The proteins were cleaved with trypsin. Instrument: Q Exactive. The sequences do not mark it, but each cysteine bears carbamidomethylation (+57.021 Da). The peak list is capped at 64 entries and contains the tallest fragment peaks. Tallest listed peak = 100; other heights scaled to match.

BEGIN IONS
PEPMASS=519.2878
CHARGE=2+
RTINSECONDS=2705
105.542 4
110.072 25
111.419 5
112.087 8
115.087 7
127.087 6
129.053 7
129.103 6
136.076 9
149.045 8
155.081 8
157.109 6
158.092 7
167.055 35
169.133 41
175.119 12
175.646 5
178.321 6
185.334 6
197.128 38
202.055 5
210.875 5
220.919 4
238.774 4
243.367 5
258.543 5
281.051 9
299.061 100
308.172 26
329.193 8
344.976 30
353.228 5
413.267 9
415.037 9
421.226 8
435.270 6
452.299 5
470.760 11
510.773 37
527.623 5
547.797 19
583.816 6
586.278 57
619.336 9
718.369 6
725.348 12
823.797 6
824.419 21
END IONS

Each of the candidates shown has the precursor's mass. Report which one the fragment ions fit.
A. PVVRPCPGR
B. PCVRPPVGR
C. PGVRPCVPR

It is A, PVVRPCPGR. Series b and y, matched ions: 7 for A, 2 for B and 3 for C.

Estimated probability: 0.99
Peak annotations:
175.119 y1 +R
329.193 y3 +PG
586.278 y5 +PC
421.226 y7^2 +VR
470.760 y8^2 +V
197.128 b2 +PV
452.299 b4 +VR
157.109 y1-H2O
158.092 y1-NH3
725.348 y6-NH3
824.419 y7-NH3
435.270 b4-NH3
169.133 a2
510.773 p-NH3^2
353.228 int VRP
112.087 R-NH3 immonium